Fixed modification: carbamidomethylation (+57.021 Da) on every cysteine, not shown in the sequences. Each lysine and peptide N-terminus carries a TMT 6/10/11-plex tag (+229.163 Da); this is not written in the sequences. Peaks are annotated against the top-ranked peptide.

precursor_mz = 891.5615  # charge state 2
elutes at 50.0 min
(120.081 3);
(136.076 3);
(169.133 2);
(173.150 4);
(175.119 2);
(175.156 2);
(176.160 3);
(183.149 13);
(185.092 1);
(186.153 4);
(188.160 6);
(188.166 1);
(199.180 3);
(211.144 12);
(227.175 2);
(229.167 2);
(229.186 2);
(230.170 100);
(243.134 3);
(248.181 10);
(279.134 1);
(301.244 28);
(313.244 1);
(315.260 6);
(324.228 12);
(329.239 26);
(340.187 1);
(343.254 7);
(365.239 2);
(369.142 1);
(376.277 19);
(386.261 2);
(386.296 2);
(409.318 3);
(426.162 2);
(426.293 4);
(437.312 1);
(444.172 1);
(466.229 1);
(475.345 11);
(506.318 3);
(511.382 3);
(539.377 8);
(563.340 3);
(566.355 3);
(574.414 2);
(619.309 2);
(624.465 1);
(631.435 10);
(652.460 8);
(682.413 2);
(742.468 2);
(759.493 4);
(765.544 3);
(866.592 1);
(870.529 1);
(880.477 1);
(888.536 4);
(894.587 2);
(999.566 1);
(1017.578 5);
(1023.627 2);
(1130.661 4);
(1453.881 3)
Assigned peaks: y1+ +K (376.277) | y2+ +V (475.345) | y3+ +V (574.414) | y4+ +G (631.435) | y5+ +Q (759.493) | y6+ +E (888.536) | y7+ +E (1017.578) | y8+ +L (1130.661) | y11+ +PLL (1453.881) | b1+ +V (329.239) | b2+ +P (426.293) | b3+ +L (539.377) | b4+ +L (652.460) | b5+ +L (765.544) | b6+ +E (894.587) | b7+ +E (1023.627) | y5-NH3+ (742.468) | y6-H2O+ (870.529) | y7-H2O+ (999.566) | a1+ (301.244) | a3+ (511.382) | a4+ (624.465) | a6+ (866.592) | int. PLL (324.228) | int. PLLL (437.312) | int. EEQG (444.172) | int. PLLLE (566.355) | cleaved tag (230.170)
Hits:
* VPLLLEEQGVVK: high, 99%
Modified residues: only the fixed ones; Monoisotopic mass: 1781.1068 Da; Error: +0.9 ppm; Share of listed intensity explained: 70%; Taxon: Rattus norvegicus; Observed mass: 1781.108 Da

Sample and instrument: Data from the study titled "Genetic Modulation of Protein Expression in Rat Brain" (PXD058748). Species of origin: Rattus norvegicus. Peptides were produced with trypsin as the protease. Instrument: Orbitrap Fusion; fragmentation: HCD.